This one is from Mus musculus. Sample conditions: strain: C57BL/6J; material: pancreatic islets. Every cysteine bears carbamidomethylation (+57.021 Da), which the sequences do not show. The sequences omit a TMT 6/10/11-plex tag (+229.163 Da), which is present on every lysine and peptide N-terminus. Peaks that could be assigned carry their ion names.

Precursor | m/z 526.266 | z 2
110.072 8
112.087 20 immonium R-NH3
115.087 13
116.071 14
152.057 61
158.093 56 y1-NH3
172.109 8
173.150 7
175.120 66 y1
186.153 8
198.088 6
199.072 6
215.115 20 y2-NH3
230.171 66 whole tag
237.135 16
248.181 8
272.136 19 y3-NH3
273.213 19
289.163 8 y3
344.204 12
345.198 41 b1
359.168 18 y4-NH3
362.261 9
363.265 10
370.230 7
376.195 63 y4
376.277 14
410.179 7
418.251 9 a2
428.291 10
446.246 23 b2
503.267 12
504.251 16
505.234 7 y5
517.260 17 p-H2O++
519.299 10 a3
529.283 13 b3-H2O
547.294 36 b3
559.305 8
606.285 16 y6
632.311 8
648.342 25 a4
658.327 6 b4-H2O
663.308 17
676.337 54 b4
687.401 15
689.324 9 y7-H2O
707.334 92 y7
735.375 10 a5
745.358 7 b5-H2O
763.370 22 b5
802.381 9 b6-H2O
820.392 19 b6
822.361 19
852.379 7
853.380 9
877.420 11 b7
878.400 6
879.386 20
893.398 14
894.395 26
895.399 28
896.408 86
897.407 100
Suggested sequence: N(+0.98)TTESGGR, very high, 99%
Mods: deamidation on N1
Calculated mass: 1050.5145 Da
Bonds covered: 7 of 7
Precursor neutral mass: 1050.517 Da